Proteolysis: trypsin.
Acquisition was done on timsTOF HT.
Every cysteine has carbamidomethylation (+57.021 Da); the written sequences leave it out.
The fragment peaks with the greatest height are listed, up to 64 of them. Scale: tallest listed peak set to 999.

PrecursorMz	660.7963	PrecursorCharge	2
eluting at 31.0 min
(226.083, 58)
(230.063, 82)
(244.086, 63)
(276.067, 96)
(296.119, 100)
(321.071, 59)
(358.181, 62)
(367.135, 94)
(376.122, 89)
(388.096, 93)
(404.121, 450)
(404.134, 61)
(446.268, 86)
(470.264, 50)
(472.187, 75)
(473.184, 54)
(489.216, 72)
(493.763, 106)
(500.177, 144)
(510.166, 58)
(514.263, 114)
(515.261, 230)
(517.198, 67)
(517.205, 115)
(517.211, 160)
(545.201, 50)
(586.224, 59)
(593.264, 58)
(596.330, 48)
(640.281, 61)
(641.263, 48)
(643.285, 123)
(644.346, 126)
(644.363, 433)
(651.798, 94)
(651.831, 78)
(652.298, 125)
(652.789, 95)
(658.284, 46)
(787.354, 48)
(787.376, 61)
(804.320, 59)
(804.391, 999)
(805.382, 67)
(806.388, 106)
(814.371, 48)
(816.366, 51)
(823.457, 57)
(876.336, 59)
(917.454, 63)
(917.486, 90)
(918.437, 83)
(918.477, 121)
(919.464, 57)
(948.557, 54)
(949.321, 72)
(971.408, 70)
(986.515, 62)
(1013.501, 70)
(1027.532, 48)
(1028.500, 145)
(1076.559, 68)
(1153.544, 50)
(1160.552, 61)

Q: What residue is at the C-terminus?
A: Lysine, written K.

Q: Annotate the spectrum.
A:
446.268 y4
644.363 y6
804.391 y7
917.486 y8
1160.552 y10
276.067 b2
404.121 b3
517.205 b4
787.376 y7-NH3
1027.532 y9-H2O
1028.500 y9-NH3
514.263 y9-H2O(2+)
500.177 b4-NH3
376.122 a3
489.216 a4
651.798 precursor-H2O(2+)
652.298 precursor-NH3(2+)

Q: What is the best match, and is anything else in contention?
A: CDQICPTDAIK
Estimated confidence: confident